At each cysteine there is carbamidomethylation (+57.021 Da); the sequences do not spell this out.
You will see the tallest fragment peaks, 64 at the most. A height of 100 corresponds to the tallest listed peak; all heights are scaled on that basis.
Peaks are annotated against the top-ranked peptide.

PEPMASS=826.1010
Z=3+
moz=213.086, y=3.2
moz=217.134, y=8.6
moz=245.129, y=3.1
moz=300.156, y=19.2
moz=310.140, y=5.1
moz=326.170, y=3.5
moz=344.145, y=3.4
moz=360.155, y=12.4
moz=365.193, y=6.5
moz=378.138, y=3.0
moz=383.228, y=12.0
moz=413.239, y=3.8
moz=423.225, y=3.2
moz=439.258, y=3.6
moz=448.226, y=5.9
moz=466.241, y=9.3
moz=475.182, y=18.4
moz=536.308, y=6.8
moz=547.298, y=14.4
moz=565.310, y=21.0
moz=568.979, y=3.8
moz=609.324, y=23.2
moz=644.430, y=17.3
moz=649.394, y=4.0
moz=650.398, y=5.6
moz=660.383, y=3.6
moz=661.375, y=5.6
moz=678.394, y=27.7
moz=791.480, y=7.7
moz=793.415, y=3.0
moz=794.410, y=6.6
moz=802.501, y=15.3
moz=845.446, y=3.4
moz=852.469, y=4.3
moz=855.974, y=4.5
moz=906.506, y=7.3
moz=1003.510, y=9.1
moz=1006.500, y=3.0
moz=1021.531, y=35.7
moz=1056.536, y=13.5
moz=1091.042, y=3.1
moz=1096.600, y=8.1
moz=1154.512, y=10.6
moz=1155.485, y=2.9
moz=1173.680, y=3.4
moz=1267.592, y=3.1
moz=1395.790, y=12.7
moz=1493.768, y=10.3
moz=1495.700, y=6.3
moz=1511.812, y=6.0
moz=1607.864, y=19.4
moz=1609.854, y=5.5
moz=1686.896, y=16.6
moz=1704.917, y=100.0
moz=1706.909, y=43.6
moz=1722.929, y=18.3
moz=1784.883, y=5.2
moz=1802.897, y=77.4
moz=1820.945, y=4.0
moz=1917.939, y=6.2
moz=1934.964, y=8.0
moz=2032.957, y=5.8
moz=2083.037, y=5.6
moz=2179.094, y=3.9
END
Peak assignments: 644.430 is y6; 802.501 is y8; 1173.680 is y13; 300.156 is b3; 413.239 is b4
Candidates, best first:
  GELIPIS[Phospho]PSTEVGGSGIGTPPSVLK[Label:2H(4)], 0.35
  anything else, 0.65
Precursor neutral mass: 2475.281 Da

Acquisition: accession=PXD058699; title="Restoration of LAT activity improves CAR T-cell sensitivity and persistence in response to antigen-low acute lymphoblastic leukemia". Organism(s): Homo sapiens. The protein sample was treated with trypsin for digestion. Tandem mass spectra were obtained on Q Exactive HF-X. Processing: isotope clusters collapsed and converted to charge 1; other peaks left as measured.